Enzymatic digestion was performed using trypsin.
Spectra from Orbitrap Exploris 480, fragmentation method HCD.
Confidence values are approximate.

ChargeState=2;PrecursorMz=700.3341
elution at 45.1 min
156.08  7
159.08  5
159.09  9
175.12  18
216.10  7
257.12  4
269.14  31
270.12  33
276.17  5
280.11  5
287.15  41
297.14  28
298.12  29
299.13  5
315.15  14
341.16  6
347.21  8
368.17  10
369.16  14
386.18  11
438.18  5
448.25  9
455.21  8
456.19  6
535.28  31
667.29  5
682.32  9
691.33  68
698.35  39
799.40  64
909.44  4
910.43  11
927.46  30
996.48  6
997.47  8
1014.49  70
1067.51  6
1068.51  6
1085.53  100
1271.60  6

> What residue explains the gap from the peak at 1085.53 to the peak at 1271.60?
A residue mass of 186.08, that of tryptophan (W), matches the observed gap of 186.07.

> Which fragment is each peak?
175.12 [y1 +R], 276.17 [y2 +T], 347.21 [y3 +A], 448.25 [y4 +T], 535.28 [y5 +S], 698.35 [y6 +Y], 799.40 [y7 +T], 927.46 [y8 +Q], 1014.49 [y9 +S], 1085.53 [y10 +A], 1271.60 [y11 +W], 315.15 [b2 +QW], 386.18 [b3 +A], 341.16 [y6-17^2], 909.44 [y8-18], 910.43 [y8-17], 996.48 [y9-18], 997.47 [y9-17], 1067.51 [y10-18], 1068.51 [y10-17], 297.14 [b2-18], 298.12 [b2-17], 368.17 [b3-18], 369.16 [b3-17], 456.19 [b4-17], 287.15 [a2], 691.33 [parent-18^2], 159.08 [int(AS)], 216.10 [int(SQ)], 159.09 [immonium W]

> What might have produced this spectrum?
- QWASQTYSTATR, probability 99%

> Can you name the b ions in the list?
b2 and b3.

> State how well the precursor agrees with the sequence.
Computed m/z 700.3337, giving +0.6 ppm error.

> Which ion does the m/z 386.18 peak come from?
The peak at m/z 386.18 comes from b3, that is, the first 3 residues (QWA), charge 1+.

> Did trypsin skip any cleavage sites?
Zero missed sites.